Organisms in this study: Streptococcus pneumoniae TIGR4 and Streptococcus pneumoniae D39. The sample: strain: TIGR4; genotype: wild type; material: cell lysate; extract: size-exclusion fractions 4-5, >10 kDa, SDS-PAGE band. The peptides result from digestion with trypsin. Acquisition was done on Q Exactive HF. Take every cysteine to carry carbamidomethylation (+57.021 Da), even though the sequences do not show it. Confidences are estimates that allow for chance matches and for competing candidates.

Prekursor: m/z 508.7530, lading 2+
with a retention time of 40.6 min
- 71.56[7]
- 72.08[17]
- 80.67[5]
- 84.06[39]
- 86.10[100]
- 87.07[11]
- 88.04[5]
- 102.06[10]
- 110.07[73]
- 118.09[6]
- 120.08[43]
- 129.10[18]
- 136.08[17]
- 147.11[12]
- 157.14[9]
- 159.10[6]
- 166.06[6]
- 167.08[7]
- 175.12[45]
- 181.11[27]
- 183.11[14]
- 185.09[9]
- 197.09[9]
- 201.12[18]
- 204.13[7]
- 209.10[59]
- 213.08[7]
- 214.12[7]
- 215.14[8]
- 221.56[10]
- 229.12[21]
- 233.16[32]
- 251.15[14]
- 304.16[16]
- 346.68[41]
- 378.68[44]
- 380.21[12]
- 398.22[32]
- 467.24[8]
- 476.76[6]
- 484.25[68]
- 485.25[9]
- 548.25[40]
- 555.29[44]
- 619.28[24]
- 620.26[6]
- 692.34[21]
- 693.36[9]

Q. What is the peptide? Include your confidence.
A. {"FLHAPM(+15.99)ER": "99%"}

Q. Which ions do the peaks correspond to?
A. 86.10 immonium L/I, 102.06 immonium E, 110.07 immonium H, 120.08 immonium F, 175.12 y1, 181.11 internal-HA-CO, 209.10 internal-HA, 233.16 a2, 251.15 internal-LH, 304.16 y2, 346.68 y6-CH4SO++, 378.68 y6++, 380.21 b3-H2O, 398.22 b3, 484.25 y4-CH4SO, 548.25 y4, 555.29 y5-CH4SO, 619.28 y5, 692.34 y6-CH4SO